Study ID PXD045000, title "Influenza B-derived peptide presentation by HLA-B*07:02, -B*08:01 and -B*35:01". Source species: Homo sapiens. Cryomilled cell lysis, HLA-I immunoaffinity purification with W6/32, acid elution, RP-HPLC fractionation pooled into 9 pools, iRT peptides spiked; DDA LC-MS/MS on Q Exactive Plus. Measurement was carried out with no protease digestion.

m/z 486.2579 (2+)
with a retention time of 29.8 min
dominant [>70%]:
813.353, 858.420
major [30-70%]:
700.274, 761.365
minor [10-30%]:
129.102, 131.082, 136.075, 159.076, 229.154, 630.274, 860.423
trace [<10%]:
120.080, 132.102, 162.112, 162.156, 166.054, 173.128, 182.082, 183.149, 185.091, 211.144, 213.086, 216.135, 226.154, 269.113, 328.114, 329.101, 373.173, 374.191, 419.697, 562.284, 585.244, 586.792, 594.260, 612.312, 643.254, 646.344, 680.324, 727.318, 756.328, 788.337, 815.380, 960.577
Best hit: IPDDSSKPL (99%)
Modifications: none; Mass error: +4.2 ppm; Explained intensity: 36%; Cleavages seen: 5 of 8; Protein match: DNA (cytosine-5)-methyltransferase 1 (DNMT1, P26358); Location: 766-774; Protein's organism: Homo sapiens; Observed mass: 970.501 Da; Order not shown by the fragments: D4-K7
Annotation:
mz,ion
858.420,y8+
761.365,y7+
229.154,y2+
630.274,internal PDDSSK
646.344,y6+
328.114,internal PDD
132.102,y1+
211.144,b2+
183.149,a2+